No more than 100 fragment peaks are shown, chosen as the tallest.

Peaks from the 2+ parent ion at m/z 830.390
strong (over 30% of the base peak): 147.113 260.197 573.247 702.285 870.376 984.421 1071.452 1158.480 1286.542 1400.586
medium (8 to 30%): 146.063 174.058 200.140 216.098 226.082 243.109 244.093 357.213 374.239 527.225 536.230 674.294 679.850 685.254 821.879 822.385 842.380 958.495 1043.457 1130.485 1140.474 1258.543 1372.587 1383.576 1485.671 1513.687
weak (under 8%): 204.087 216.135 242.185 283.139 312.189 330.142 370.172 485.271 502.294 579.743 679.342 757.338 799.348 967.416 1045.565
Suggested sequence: [+42.0106]-MENREPANSSQNIK
Probability correct: 99%
Mods: acetylation on the N-terminus
Chemical formula: C66H110N22O26S
Theoretical neutral mass: 1658.7682 Da
Explained intensity: 87%
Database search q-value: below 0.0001
Protein: ADP-sugar pyrophosphatase (NUDT5, A0A9L0R751)
Position in protein: 1-14
Protein's organism: Equus caballus
Fragment annotation:
- b5, 702.285
- y1, 147.113
- b12, 1400.586
- b7, 870.376
- b8, 984.421
- b11, 1286.542
- b10, 1158.480
- y2, 260.197
- b9, 1071.452
- b4, 573.247
- a5, 674.294
- b1, 174.058
- a12, 1372.587
- y3-NH3, 357.213
- y9, 958.495
- y3, 374.239
- a11, 1258.543
- int(SQ), 216.098
- a10, 1130.485
- b9++, 536.230
- a9, 1043.457
- b10-H2O, 1140.474
- b9-H2O++, 527.225
- int(EN-H2O), 226.082
- a7, 842.380
- a1, 146.063
- p-NH3++, 821.879
- int(EN), 244.093
- b5-NH3, 685.254
- int(QN), 243.109
- int(SQN), 330.142
- b10++, 579.743
- y12++, 679.342
- y4, 502.294
- b13++, 757.338
- y4-NH3, 485.271
- int(PAN), 283.139
- int(PANS), 370.172
- y2-H2O, 242.185

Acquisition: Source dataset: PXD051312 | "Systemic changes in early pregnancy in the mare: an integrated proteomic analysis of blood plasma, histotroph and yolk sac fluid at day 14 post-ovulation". This sample is of Equus caballus origin. The protease used was trypsin. Ion dissociation was performed by HCD.